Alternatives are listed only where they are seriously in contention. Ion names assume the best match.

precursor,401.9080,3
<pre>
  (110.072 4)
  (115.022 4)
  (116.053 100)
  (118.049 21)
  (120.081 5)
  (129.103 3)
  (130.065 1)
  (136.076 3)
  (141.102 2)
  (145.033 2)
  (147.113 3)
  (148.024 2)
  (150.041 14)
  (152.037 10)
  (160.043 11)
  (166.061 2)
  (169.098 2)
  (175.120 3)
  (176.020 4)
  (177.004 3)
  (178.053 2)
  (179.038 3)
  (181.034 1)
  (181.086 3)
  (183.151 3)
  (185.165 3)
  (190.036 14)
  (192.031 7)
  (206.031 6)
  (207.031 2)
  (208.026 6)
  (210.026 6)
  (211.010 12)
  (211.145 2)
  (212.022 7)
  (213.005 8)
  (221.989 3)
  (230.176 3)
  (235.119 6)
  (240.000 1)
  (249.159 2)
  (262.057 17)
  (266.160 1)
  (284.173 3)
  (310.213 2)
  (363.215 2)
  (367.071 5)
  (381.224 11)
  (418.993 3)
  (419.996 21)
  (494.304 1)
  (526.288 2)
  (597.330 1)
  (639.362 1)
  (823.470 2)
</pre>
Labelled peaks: immonium H = 110.07, y1-18 = 129.10, a2 = 141.10, y1 = 147.11, b2 = 169.10, y2-18 = 266.16, y2 = 284.17, y3-18 = 363.22, y3 = 381.22, b6 = 597.33, y7 = 823.47
Best match: APLVSEIIPHK [good]
Modified residues: none; Monoisotopic mass: 1202.7023 Da; Intensity explained: 9%; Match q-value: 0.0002; Measured neutral mass: 1202.702 Da; Order not shown by the fragments: A1-P2, L3-V4, S5-E6

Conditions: Enzyme: trypsin. Data were collected on Orbitrap Fusion. These are deconvoluted peaks, so an ion of higher charge, the precursor included, can appear at its 1+ m/z.